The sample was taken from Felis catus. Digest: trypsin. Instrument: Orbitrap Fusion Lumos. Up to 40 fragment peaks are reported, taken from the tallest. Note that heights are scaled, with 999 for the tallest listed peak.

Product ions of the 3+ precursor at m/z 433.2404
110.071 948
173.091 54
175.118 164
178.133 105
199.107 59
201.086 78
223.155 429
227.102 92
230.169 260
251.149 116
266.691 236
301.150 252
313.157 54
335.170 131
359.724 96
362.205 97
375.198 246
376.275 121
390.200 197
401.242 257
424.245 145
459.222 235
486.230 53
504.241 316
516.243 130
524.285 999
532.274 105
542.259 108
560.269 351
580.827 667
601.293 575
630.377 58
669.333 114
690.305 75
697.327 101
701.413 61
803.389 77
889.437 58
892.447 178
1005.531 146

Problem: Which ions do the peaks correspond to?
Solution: y1 376.28, y2++ 266.69, y4++ 359.72, y5++ 424.25, y7++ 524.29, y8++ 580.83, b2 251.15, y3-NH3 630.38, y4-NH3 701.41, a2 223.16, internal AE-CO 173.09, internal AE 201.09, H immonium 110.07, intact tag 230.17

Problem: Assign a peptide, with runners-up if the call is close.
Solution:
1. HIAEEADRK(+229.16), 99%

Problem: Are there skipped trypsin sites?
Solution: Number missed: 1, directly after R8.

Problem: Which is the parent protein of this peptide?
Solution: Tropomyosin 3 (TPM3, A0ABI7ZKC7), residues 154 to 162 (not unique: other genes encoding it, 1).

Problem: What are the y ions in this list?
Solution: y1, y2, y4, y5, y7 and y8.

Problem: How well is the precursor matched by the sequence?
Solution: The error is +0.4 ppm, given a calculated m/z of 433.2402.